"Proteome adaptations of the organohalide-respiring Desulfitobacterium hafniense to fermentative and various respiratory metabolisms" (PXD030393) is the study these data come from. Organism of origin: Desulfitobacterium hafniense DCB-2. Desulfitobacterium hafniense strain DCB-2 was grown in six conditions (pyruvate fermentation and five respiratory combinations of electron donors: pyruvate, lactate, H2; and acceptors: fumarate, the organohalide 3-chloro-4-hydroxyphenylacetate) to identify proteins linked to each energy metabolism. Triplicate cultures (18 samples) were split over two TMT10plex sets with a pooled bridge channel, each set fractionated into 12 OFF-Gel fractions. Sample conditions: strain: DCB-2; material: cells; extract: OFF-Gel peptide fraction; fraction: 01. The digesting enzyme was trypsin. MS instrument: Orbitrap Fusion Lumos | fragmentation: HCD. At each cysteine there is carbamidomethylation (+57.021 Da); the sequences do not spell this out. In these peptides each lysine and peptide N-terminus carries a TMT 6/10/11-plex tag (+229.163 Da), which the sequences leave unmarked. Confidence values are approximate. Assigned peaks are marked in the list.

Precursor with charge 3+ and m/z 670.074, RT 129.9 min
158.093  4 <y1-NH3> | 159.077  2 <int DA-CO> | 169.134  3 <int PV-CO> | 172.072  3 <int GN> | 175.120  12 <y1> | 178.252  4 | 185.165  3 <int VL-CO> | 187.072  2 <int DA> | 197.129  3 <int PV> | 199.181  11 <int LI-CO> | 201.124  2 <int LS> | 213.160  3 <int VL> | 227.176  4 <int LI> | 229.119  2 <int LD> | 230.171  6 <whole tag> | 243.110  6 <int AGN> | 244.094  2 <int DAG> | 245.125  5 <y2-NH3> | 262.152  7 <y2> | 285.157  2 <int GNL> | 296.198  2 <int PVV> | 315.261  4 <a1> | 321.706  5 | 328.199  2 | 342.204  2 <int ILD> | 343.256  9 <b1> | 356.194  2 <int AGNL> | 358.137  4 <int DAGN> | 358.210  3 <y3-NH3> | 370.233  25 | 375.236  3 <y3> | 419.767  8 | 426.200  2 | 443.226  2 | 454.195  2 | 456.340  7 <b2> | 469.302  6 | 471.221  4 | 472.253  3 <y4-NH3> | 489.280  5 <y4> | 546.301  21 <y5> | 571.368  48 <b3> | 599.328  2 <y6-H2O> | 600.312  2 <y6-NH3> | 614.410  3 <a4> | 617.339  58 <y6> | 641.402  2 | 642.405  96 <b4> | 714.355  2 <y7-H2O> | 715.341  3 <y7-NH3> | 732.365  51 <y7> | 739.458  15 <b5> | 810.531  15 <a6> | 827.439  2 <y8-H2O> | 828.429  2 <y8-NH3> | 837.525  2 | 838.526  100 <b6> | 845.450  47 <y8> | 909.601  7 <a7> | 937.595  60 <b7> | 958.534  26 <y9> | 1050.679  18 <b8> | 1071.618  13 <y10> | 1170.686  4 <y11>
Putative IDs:
* LLDAPVVLILDAGNLSR (near certain, 99%)
PTMs: only the fixed ones | Elemental formula: C88[13C]4H159N22[15N]O26 | Calculated mass: 2007.1931 Da | Intensity explained: 92% | Bonds covered: 16 of 16 | Protein match: Cobyrinate a,c-diamide synthase (cbiA, B8G244) | Residues: 113-129 | Organism: Desulfitobacterium hafniense